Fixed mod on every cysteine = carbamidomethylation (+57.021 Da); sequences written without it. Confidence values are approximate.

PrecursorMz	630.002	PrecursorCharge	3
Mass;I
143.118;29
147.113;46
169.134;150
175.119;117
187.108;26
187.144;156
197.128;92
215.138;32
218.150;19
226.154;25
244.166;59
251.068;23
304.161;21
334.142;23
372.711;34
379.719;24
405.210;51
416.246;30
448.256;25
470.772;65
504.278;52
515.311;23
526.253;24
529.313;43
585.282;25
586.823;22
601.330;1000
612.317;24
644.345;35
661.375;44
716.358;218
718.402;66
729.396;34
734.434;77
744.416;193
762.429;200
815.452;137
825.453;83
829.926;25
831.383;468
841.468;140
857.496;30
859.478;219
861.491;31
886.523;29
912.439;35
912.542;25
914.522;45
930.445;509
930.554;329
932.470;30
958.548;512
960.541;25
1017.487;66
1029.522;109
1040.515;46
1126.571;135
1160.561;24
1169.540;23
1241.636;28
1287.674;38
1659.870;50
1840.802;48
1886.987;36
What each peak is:
  175.119 y1 +R
  304.161 y2 +E
  405.210 y3 +T
  504.278 y4 +V
  601.330 y5 +P
  716.358 y6 +D
  831.383 y7 +D
  930.445 y8 +V
  1029.522 y9 +V
  1126.571 y10 +P
  244.166 b2 +TK(me)
  661.375 b6
  762.429 b7 +T
  859.478 b8 +P
  958.548 b9 +V
  529.313 b10²⁺ +V
  586.823 b11²⁺ +D
  1287.674 b12 +D
  644.345 b12²⁺
  912.439 y8-H2O
  226.154 b2-H2O
  744.416 b7-H2O
  372.711 b7-H2O²⁺
  841.468 b8-H2O
  470.772 b9-H2O²⁺
  734.434 a7
  930.554 a9
  169.134 PV-CO internal
  197.128 PV internal
  526.253 PVVDD internal
Putative peptide: TK(me)GRGFTPVVDDPVTER
Match confidence: 85%
Competing matches: TKGR(me)GFTPVVDDPVTER, 5%
The doubt is over which residue is modified.
Modifications: methylation on K2
Calculated monoisotopic mass: 1886.9850 Da
Bonds covered: 12 of 16
Neutral mass: 1886.984 Da
Order not shown by the fragments: T1-K2, G3-F6

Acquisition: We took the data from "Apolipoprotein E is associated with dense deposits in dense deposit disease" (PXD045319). Derived from Homo sapiens. FFPE kidney sections; glomeruli laser-microdissected, heat-extracted in Tris/zwittergent, reduced (TCEP), alkylated, trypsin/LysC digested; nanoLC C18 80-min gradient, DDA on Orbitrap Exploris 480 or Q Exactive HF. Protein digestion was performed with trypsin.